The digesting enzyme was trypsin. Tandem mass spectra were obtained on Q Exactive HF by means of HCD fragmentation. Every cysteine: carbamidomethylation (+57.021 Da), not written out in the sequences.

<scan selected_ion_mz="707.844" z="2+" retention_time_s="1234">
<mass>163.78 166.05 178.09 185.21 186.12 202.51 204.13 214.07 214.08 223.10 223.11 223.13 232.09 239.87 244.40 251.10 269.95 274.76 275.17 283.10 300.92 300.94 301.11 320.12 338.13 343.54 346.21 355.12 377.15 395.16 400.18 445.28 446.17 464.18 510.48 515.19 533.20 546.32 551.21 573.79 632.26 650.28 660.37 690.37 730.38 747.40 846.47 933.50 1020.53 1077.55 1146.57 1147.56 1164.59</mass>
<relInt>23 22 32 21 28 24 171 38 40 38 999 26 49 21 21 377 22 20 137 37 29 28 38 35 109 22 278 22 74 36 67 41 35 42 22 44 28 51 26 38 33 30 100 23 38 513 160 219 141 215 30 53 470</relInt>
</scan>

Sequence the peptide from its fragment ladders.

The precursor appears at m/z 707.844 with charge 2+; its neutral mass is 1413.673 Da.

With water plus a proton (19.018) as the starting point, the y ladder from the C-terminus reads:
y2 204.13: +185.11 = possibly G + K (order not shown)
y3 275.17: +71.04 = A
y4 346.21: +71.04 = A
y5 445.28: +99.07 = V
y6 546.32: +101.04 = T
y7 660.37: +114.05 = N
y8 747.40: +87.03 = S
y9 846.47: +99.07 = V
y10 933.50: +87.03 = S
y11 1020.53: +87.03 = S
y12 1077.55: +57.02 = G
y13 1164.59: +87.04 = S
Gap from the last y ion to MH+: 250.09 = possibly S + Y (order not shown)

Here is the b series, read from the N-terminus and starting from a proton (1.007):
b2 251.10: +250.09 = possibly S + Y (order not shown)
b3 338.13: +87.03 = S
b4 395.16: +57.03 = G

Together the steps give [250.09]SGSSVSNTVAA[185.11], with each open stretch written as its mass.

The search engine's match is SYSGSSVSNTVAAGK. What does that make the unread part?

250.09: SY, 250.095 by calculation
185.11: GK, 185.116 by calculation
The peptide's calculated mass is 1413.674 Da.

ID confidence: 0.99
Fragment annotation: 223.11 [a2], 747.40 [y8], 1164.59 [y13], 251.10 [b2], 346.21 [y4], 933.50 [y10], 1077.55 [y12], 204.13 [y2], 846.47 [y9], 1020.53 [y11], 275.17 [y3], 338.13 [b3], 660.37 [y7], 377.15 [b4-H2O], 1147.56 [y13-NH3], 546.32 [y6], 232.09 [internal-SGS], 464.18 [b5-H2O], 445.28 [y5], 214.08 [internal-SGS-H2O], 573.79 [y13-H2O++], 730.38 [y8-NH3], 395.16 [b4], 320.12 [b3-H2O], 650.28 [b7-H2O], 1146.57 [y13-H2O], 186.12 [y2-H2O], 551.21 [b6-H2O]